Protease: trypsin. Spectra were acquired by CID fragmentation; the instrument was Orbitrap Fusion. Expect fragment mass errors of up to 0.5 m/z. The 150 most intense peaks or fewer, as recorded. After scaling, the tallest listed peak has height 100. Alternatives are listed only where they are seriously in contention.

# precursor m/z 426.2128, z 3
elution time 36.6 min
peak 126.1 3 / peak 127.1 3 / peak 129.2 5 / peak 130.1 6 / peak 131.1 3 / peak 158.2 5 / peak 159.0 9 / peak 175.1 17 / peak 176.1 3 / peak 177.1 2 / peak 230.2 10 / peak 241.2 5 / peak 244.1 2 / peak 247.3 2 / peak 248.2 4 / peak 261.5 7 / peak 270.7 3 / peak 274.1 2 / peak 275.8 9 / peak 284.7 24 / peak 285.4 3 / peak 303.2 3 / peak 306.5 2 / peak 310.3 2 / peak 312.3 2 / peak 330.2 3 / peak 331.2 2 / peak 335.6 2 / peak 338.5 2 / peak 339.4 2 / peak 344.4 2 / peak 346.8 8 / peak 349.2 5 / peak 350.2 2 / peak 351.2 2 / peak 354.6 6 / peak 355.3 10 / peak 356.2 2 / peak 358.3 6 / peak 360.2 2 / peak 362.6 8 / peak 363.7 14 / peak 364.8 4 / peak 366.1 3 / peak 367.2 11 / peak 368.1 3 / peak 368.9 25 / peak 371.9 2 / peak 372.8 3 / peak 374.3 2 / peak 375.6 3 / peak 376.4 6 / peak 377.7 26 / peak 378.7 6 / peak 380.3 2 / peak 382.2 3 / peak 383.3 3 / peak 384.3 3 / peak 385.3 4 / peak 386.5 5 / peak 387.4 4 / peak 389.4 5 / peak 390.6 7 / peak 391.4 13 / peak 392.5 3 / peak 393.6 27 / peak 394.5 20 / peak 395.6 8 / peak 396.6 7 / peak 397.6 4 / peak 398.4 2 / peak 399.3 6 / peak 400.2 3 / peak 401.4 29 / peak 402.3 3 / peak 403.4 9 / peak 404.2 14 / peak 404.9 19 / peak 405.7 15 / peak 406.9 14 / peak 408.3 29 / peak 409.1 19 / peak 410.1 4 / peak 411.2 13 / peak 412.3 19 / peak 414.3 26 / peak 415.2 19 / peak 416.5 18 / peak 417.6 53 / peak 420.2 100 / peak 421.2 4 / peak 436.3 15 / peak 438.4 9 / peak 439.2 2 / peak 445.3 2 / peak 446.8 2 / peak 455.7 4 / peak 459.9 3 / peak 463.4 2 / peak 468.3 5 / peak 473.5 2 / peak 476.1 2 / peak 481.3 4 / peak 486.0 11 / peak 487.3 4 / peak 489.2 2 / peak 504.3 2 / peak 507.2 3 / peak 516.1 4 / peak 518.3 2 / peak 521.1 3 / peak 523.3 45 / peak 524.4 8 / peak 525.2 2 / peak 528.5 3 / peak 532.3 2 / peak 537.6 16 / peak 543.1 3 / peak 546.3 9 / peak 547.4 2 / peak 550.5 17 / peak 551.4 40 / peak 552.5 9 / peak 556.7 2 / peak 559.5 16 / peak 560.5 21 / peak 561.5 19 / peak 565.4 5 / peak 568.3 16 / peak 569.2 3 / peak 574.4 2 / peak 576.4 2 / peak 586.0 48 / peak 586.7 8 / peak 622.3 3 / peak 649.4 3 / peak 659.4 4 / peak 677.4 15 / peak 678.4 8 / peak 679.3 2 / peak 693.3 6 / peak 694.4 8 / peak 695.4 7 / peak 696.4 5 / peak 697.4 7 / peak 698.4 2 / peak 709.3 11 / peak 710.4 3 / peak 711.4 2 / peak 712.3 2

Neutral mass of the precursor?
Neutral mass = 3 × (m/z − 1.00728) = 1275.617 Da.

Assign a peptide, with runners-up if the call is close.
[+229.1629]-HNSWSSSSR
Confidence: 98%
Alternatives: -

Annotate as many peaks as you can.
175.1 y1
349.2 y3
436.3 y4
523.3 y5
709.3 y6
355.3 y6²⁺
367.2 b1
481.3 b2
568.3 b3
284.7 b3²⁺
377.7 b4²⁺
551.4 b8²⁺ or b3-NH3
420.2 precursor-H2O³⁺
159.0 W immonium
368.1 b1 isotope
524.4 y5 isotope
569.2 b3 isotope
710.4 y6 isotope

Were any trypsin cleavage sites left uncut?
None.